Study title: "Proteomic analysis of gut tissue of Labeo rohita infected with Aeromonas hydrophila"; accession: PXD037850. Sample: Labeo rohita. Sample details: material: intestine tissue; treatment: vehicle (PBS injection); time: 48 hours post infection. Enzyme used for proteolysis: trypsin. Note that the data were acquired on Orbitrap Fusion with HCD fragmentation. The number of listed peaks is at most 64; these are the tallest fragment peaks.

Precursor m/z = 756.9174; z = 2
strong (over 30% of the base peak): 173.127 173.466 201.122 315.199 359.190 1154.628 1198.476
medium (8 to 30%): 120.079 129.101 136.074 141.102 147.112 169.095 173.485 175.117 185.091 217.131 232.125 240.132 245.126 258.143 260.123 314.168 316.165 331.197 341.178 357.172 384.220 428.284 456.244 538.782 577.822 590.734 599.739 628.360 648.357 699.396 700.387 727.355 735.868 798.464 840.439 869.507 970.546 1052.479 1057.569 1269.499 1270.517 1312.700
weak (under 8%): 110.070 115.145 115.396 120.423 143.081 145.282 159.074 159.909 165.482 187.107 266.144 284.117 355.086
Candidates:
#1 VTGTPSTAVAAEIPAK [99%]
Formula: C66H113N17O23; Bonds covered: 12 of 15; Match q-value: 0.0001; Neutral mass: 1511.820 Da
Ion assignments: 129.101 [y1-H2O]; 141.102 [internal PA-CO]; 143.081 [internal AA]; 147.112 [y1]; 159.074 [internal TG]; 169.095 [internal PA]; 173.127 [a2]; 185.091 [internal PS]; 201.122 [b2]; 240.132 [b3-H2O]; 258.143 [b3]; 260.123 [internal TGT]; 314.168 [internal AEI]; 315.199 [y3]; 331.197 [a4]; 341.178 [b4-H2O]; 357.172 [internal TGTP]; 359.190 [b4]; 428.284 [y4]; 456.244 [b5]; 577.822 [y12++]; 628.360 [y6]; 699.396 [y7]; 798.464 [y8]; 869.507 [y9]; 970.546 [y10]; 1057.569 [y11]; 1154.628 [y12]; 1312.700 [y14]